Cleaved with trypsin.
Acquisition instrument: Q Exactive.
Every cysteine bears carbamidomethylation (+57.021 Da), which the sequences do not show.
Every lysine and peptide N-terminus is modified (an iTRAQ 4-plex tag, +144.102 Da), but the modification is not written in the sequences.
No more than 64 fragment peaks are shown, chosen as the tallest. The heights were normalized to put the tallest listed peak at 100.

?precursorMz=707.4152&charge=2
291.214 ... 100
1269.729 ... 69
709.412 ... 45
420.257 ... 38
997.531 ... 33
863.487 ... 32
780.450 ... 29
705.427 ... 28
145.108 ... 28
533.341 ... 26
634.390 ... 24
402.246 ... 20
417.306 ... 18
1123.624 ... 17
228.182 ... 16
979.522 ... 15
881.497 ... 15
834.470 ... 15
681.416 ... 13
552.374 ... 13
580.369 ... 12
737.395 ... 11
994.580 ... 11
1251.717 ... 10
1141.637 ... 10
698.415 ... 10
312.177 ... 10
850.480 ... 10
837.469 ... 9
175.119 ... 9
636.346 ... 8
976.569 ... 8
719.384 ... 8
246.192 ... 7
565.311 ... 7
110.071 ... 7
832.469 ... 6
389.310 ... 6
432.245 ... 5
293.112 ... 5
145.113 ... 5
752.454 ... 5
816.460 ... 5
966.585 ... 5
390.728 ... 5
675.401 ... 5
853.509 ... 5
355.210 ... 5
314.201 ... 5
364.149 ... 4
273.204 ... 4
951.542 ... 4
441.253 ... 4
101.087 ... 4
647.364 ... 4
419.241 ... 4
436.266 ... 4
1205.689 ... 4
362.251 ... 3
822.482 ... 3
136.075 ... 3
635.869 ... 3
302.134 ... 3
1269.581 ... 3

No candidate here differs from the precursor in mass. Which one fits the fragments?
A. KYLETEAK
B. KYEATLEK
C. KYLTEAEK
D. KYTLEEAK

Chosen: B (KYEATLEK).

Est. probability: 0.99
Annotated peaks: y1 (291.21); b3 (709.41); y2 (420.26); y7 (997.53); b5-H2O (863.49); b4 (780.45); y5 (705.43); intact tag (145.11); y3 (533.34); y4 (634.39); y2-H2O (402.25); b1 (417.31); b7 (1123.62); y7-H2O (979.52); b5 (881.50); y6 (834.47); a3 (681.42); a2 (552.37); b2 (580.37); b6 (994.58); parent-H2O^2 (698.42); b6-H2O (976.57); a1 (389.31); b5-H2O^2 (432.25); int. YE (293.11); a4 (752.45); y6-H2O (816.46); a6 (966.59); b4^2 (390.73); int. YEA (364.15); y1-H2O (273.20); b5^2 (441.25); Y immonium (136.08); int. EAT (302.13)